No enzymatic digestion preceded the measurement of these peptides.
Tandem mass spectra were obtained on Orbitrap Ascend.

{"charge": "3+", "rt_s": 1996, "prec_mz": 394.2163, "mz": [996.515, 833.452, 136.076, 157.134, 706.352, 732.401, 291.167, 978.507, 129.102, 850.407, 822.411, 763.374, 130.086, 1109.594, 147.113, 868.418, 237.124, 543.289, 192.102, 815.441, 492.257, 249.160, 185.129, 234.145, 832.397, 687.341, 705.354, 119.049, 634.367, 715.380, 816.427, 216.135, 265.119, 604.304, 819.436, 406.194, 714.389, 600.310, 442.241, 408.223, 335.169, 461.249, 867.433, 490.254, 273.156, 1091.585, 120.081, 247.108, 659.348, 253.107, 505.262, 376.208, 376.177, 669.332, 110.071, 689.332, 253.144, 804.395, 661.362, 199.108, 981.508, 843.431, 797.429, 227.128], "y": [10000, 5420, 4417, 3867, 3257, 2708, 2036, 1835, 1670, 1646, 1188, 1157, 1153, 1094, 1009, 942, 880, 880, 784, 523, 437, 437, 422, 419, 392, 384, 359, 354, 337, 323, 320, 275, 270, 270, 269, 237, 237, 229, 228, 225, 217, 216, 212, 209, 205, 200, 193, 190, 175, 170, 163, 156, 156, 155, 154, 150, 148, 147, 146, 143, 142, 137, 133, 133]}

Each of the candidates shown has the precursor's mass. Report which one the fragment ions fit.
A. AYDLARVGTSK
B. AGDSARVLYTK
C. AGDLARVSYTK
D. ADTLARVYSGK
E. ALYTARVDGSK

E, i.e. ALYTARVDGSK. Matching b and y ions: 3 for A, 2 for B, 2 for C, 3 for D and 11 for E.

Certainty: very strong, 99%
Assigned peaks: 129.10 -> y1-H2O, 130.09 -> y1-NH3, 136.08 -> imm. Y, 147.11 -> y1, 157.13 -> a2, 185.13 -> b2, 216.14 -> y2-H2O, 234.15 -> y2, 237.12 -> int YT-CO, 247.11 -> int YT-H2O, 265.12 -> int YT, 273.16 -> y3-H2O, 291.17 -> y3, 406.19 -> y4, 408.22 -> y8-H2O++, 442.24 -> int ARVD, 492.26 -> int YTAR, 505.26 -> y5, 659.35 -> b6-NH3, 661.36 -> y6, 714.39 -> y7-H2O, 715.38 -> y7-NH3, 732.40 -> y7, 815.44 -> y8-H2O, 816.43 -> y8-NH3, 833.45 -> y8, 978.51 -> y9-H2O, 996.52 -> y9, 1091.59 -> y10-H2O, 1109.59 -> y10